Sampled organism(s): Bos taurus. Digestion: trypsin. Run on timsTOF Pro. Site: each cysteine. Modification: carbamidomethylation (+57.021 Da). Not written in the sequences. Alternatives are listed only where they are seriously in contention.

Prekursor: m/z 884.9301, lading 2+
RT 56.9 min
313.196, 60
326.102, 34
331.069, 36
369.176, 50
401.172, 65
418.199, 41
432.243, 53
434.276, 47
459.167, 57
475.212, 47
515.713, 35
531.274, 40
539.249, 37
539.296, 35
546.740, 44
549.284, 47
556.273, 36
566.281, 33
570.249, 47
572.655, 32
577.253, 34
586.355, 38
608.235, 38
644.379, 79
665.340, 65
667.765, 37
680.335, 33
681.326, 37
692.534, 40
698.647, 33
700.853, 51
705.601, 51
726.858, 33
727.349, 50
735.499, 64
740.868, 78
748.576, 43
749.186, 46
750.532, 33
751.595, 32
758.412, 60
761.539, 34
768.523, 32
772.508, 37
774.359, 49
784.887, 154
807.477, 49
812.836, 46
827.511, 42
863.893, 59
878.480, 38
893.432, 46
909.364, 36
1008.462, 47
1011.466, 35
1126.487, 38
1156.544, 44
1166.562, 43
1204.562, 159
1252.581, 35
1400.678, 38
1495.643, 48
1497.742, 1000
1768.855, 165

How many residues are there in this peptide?
It has 16 residues.

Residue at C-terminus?
The residue is arginine (R).

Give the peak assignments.
m/z 369.176: b4
m/z 401.172: y3-NH3
m/z 418.199: y3
m/z 644.379: y5
m/z 680.335: b7
m/z 700.853: y12 2+
m/z 740.868: y13-NH3 2+
m/z 758.412: y6
m/z 784.887: y14 2+
m/z 1011.466: b10
m/z 1204.562: y10
m/z 1400.678: y12
m/z 1497.742: y13
m/z 1768.855: precursor

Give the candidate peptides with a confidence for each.
* AEAPPVDETTNLLNER - 99%

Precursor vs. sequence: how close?
Referenced to the computed m/z of 884.9392, the error is -10.3 ppm.